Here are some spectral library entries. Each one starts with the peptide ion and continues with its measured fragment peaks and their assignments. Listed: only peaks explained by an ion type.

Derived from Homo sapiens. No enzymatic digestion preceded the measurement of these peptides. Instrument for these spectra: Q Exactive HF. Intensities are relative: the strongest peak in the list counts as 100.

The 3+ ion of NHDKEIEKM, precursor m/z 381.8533
(84.081 : 97) K-NH3 immonium
(86.097 : 100) L/I immonium
(87.056 : 26) a1
(88.040 : 15) D immonium
(102.055 : 34) E immonium
(104.053 : 90) M immonium
(110.072 : 44) H immonium
(150.059 : 42) y1
(235.083 : 35) b2-NH3
(252.109 : 37) b2
(278.153 : 29) y2
(350.109 : 13) b3-NH3
(367.135 : 15) b3
(389.184 : 19) y3-H2O
(407.195 : 18) y3
(478.204 : 6) b4-NH3
(520.280 : 11) y4
(606.263 : 6) b5-H2O
Assignment confidence: almost certain, 99%

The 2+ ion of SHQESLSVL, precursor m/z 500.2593
(72.082 : 100) V immonium
(84.045 : 5) E-H2O immonium
(86.097 : 89) L/I immonium
(110.072 : 12) H immonium
(132.102 : 32) y1
(159.113 : 7) SV-CO internal
(187.108 : 5) SV internal
(201.124 : 4) SL internal
(225.099 : 13) b2
(231.171 : 10) y2
(353.158 : 6) b3
(482.199 : 9) b4
(569.234 : 13) b5
(664.308 : 6) b6-H2O
(751.337 : 29) b7-H2O
(769.346 : 12) b7
Assignment confidence: almost certain, 99%

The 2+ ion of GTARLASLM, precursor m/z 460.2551
(74.061 : 11) T immonium
(86.097 : 100) L/I immonium
(104.053 : 29) M immonium
(150.059 : 67) y1
(159.077 : 6) b2
(263.142 : 6) y2
(386.214 : 10) b4
(542.343 : 8) a6
(570.337 : 10) b6
(639.360 : 13) b7-H2O
(657.367 : 20) b7
(742.455 : 34) a8
(770.454 : 14) b8
Assignment confidence: almost certain, 99%

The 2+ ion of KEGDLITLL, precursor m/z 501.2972
(74.061 : 6) T immonium
(84.081 : 3) K-NH3 immonium
(86.097 : 100) L/I immonium
(132.102 : 25) y1
(187.145 : 10) IT-CO internal
(197.129 : 2) IT-H2O internal
(215.140 : 10) IT internal
(227.176 : 1) y2-H2O
(240.135 : 1) b2-H2O
(245.187 : 12) y2
(258.145 : 2) b2
(346.236 : 2) y3
(370.204 : 9) b7-H2O++
(379.209 : 3) b7++
(412.183 : 2) b4-H2O
(415.184 : 2) EGDL internal
(430.194 : 3) b4
(543.279 : 17) b5
(628.370 : 3) a6
(656.362 : 14) b6
(729.414 : 4) a7
(739.399 : 26) b7-H2O
(757.410 : 23) b7
(870.495 : 6) b8
Assignment confidence: almost certain, 99%

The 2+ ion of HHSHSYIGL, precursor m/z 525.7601
(86.097 : 100) L/I immonium
(110.072 : 43) H immonium
(132.102 : 14) y1
(136.076 : 45) Y immonium
(171.113 : 8) y2-H2O
(189.124 : 16) y2
(223.108 : 5) SY-CO internal
(225.099 : 4) HS internal
(251.103 : 4) SY internal
(275.125 : 15) b2
(293.628 : 3) b5++
(344.147 : 2) b3-H2O
(362.157 : 3) b3
(499.216 : 5) b4
(568.239 : 13) b5-H2O
(586.249 : 17) b5
(721.318 : 11) a6
(731.303 : 22) b6-H2O
(749.312 : 30) b6
(776.388 : 2) y7
Assignment confidence: almost certain, 99%

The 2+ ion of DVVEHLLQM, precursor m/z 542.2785
(84.045 : 21) E-H2O immonium
(86.097 : 43) L/I immonium
(101.072 : 13) Q immonium
(104.054 : 9) M immonium
(110.072 : 9) H immonium
(150.059 : 34) y1
(187.108 : 100) a2
(215.103 : 26) b2
(227.177 : 4) LL internal
(242.151 : 4) LQ internal
(251.151 : 4) HL internal
(260.107 : 17) y2-H2O
(261.091 : 16) y2-NH3
(278.118 : 7) y2
(364.237 : 4) HLL internal
(366.177 : 15) VEH internal
(380.194 : 7) EHL internal
(479.262 : 29) VEHL internal
(552.282 : 6) a5
(580.276 : 20) b5
(641.348 : 5) y5
(665.364 : 5) a6
(693.360 : 53) b6
(778.450 : 6) a7
(806.445 : 37) b7
(852.432 : 10) y7-NH3
(869.458 : 13) y7
(934.496 : 5) b8
Assignment confidence: almost certain, 99%